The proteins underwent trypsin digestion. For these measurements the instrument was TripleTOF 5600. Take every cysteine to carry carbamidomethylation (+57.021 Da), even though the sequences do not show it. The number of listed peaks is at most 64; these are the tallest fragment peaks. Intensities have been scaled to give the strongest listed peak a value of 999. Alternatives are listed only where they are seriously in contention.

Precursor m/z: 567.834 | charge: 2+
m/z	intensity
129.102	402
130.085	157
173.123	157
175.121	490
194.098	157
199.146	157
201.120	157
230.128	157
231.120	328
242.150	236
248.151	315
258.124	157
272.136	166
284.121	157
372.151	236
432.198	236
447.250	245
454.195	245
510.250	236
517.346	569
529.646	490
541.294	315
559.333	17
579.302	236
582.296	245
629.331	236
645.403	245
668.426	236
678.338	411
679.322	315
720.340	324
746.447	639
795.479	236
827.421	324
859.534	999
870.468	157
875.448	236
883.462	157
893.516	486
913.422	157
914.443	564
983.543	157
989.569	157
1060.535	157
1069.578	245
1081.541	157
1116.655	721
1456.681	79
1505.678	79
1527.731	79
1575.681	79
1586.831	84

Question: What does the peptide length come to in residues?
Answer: Residues: 9.

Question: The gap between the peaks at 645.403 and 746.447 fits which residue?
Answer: That is a gap of 101.044, so it matches threonine (T) (residue mass 101.048).

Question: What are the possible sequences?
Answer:
  QFLTQTLKR (prob. 99%)

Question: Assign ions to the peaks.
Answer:
mz,ion
175.121,y1
517.346,y4
645.403,y5
746.447,y6
859.534,y7
989.569,y8-NH3
258.124,b2-H2O

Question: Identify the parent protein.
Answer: Myxovirus (influenza virus) resistance D (LOC109095153, A0A8C1LF56), residues 413 to 421 (not unique: other genes encoding it, 6).

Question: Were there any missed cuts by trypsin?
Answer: After K8; 1 in total.

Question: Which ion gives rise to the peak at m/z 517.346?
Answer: The ion y4 gives the peak at m/z 517.346; it corresponds to the last 4 residues (TLKR), charge 1+.

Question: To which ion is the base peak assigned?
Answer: The m/z 859.534 peak is y7, meaning the last 7 residues (LTQTLKR), charge 1+.